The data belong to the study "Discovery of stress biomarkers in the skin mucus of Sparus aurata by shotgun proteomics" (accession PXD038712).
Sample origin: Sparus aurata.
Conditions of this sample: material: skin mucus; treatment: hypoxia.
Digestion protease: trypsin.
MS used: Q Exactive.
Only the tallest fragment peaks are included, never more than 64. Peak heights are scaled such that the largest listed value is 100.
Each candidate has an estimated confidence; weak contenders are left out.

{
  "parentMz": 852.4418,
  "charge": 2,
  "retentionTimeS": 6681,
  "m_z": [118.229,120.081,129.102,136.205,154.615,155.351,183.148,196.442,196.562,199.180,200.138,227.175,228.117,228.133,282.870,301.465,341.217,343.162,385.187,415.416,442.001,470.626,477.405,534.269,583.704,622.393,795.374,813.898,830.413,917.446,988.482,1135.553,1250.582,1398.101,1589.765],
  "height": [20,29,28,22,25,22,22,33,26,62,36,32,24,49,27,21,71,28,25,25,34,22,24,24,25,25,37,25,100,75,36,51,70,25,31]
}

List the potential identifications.
  LINIDFASPAQSNWK - 99%

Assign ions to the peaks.
534.269	y4
830.413	y7 +PAQ
917.446	y8 +S
988.482	y9 +A
1135.553	y10 +F
1250.582	y11 +D
227.175	b2 +LI
341.217	b3 +N
129.102	y1-18
199.180	a2
200.138	internal-IN-28
228.133	internal-IN
343.162	internal-NID
120.081	imm F

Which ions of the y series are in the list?
y4, y7, y8, y9, y10 and y11.

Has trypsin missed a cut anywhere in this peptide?
None.

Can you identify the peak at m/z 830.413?
m/z 830.413 represents y7, namely the last 7 residues (PAQSNWK), charge 1+.

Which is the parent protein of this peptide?
Prolyl endopeptidase (PREP, A0A671WEK2), residues 344 to 358.